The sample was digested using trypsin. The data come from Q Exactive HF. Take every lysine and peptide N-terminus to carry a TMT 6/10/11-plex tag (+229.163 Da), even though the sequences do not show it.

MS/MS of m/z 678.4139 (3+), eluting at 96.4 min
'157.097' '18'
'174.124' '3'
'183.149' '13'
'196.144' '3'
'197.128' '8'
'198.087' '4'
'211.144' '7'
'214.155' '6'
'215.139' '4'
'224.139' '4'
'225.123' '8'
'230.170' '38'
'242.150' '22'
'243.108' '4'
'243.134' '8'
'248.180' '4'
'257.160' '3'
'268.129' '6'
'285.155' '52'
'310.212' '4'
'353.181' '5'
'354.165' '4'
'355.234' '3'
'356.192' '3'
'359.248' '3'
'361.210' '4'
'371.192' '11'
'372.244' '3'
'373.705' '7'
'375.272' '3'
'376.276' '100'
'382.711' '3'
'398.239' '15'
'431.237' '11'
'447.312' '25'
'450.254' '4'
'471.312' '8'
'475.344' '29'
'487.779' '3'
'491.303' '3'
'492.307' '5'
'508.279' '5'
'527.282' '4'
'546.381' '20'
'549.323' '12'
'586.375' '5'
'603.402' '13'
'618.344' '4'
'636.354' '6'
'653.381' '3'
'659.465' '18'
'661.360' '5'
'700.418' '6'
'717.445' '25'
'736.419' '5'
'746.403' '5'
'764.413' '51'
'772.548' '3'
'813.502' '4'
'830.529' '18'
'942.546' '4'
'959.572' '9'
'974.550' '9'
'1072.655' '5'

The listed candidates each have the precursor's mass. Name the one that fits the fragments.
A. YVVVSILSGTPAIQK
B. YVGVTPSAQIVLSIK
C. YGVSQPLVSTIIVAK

Answer: C

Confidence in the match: firm, 99%
Fragment ions:
ion	m/z
y1	376.276
y2	447.312
y3	546.381
y4	659.465
y5	772.548
b2	450.254
b3	549.323
b4	636.354
b5	764.413
b7	974.550
y1-NH3	359.248
b4-H2O	618.344
b5-H2O	746.403
a5	736.419
PLV internal	310.212
cleaved tag	230.170